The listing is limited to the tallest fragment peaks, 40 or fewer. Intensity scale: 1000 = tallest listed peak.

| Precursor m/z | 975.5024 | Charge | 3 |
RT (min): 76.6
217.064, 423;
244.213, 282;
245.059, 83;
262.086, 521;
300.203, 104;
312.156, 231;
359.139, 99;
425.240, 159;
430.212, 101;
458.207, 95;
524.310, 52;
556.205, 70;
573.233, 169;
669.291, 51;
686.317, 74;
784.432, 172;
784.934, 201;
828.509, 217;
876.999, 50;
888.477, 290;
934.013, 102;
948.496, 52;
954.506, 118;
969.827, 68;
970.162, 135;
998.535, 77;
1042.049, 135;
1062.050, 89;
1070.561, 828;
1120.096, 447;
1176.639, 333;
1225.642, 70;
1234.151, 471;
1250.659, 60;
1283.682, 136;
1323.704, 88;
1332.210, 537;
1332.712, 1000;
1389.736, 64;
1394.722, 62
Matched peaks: 828.509 is y7, 784.432 is y13 2+, 876.999 is y15 2+ +GK, 934.013 is y16 2+ +N, 998.535 is y17 2+ +E, 1042.049 is y18 2+ +S, 1070.561 is y19 2+ +G, 1120.096 is y20 2+ +V, 1176.639 is y21 2+ +L, 1234.151 is y22 2+ +D, 1283.682 is y23 2+ +V, 1332.210 is y24 2+ +P, 888.477 is y24 3+, 262.086 is b2 +M(+15.99)N, 359.139 is b3 +P, 458.207 is b4 +V, 573.233 is b5 +D, 686.317 is b6 +L, 1062.050 is y19-NH3 2+, 1225.642 is y22-NH3 2+, 1323.704 is y24-NH3 2+, 245.059 is b2-NH3, 556.205 is b5-NH3, 669.291 is b6-NH3, 430.212 is a4, 969.827 is p-NH3 3+, 312.156 is internal-PVD, 425.240 is internal-PVDL, 524.310 is internal-PVDLV, 784.934 is y13 2+ M+1, 970.162 is p-NH3 3+ M+1, 1332.712 is y24 2+ M+1
Candidate: M(+15.99)NPVDLVGSENGKPLREEDALLAWVR - 90%
Calculated monoisotopic mass: 2923.4862 Da | Mass error: -0.3 ppm | Matched intensity: 86% | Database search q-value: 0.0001 | From protein: Cortexillin II, putative (EHI_103430, C4LVI7) | Residues: 142-167 | Precursor neutral mass: 2923.485 Da

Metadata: The origin of the sample is Entamoeba histolytica HM-1:IMSS. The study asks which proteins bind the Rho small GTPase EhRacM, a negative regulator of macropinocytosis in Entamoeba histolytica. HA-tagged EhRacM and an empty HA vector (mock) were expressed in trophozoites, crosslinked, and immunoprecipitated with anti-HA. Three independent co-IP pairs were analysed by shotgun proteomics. Experimental condition: strain: HM-1:IMSS; material: trophozoites; genotype: empty vector (pEhEx-HA mock); treatment: DSP crosslinking; medium: BIS medium; extract: anti-HA co-immunoprecipitation eluate. Enzyme used for proteolysis: trypsin. MS used: Orbitrap Fusion Lumos.